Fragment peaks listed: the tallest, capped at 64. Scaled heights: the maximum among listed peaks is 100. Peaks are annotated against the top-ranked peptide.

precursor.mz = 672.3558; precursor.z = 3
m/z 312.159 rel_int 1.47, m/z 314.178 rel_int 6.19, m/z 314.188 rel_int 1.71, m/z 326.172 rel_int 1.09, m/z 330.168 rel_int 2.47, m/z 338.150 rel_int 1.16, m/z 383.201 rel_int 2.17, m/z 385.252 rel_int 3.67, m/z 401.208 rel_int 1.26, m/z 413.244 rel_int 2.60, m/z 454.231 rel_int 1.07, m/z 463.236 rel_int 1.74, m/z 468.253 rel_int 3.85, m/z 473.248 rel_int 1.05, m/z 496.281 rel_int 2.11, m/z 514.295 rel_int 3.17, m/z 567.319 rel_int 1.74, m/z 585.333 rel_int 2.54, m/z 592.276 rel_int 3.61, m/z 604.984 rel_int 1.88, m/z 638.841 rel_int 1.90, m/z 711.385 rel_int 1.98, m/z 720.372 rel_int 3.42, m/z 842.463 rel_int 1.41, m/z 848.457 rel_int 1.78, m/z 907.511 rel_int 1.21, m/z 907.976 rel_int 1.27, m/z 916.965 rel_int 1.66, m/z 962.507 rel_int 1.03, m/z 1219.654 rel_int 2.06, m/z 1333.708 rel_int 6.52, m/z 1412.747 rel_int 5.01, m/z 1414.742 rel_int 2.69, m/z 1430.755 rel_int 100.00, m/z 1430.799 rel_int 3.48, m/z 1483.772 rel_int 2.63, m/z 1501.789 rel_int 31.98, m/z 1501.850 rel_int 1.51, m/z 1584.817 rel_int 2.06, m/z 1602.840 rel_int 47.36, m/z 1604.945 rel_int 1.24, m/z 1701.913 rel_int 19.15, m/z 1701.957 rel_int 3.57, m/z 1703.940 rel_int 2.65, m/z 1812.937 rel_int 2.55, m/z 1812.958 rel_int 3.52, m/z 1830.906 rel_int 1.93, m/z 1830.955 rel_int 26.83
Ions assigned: 1430.755 y14, 1602.840 y16, 1501.789 y15, 1830.955 y18, 1701.913 y17, 1333.708 y13, 314.178 b3, 1412.747 y14-H2O, 385.252 a4, 592.276 y5, 720.372 y6, 514.295 b5, 1483.772 y15-H2O, 413.244 b4, 1812.937 y18-H2O, 585.333 b6, 330.168 internal EVT, 496.281 b5-H2O, 1219.654 y11, 1584.817 y16-H2O, 638.841 y12++, 463.236 y4, 567.319 b6-H2O, 312.159 internal EVT-H2O, 842.463 y17-H2O++, 401.208 internal EVTA, 473.248 y8-NH3++, 962.507 y8
First choice: AIEVTAPGGGSLNKKENSSR
How sure: 99%
PTMs: none; Monoisotopic mass: 2014.0443 Da; Error: +0.6 ppm; Share of listed intensity explained: 87%; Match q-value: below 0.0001; Stretches of unproven order: A1-I2, G10-L12, N13-K14, N17-R20

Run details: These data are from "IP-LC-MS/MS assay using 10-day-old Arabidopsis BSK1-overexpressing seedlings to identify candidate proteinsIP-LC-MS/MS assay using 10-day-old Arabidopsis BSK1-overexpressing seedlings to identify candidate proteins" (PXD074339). The sample derives from Arabidopsis thaliana. Seedling proteins extracted in sucrose/Tris buffer, anti-GFP magnetic bead immunoprecipitation, DTT reduction, iodoacetamide alkylation, trypsin digestion; Easy-nLC 1200 coupled to timsTOF Pro LC-MS/MS. Experimental condition: material: seedlings; time: 10 days; extract: anti-GFP immunoprecipitation. Peptides were generated by digestion with trypsin. Acquired on timsTOF Pro with CID.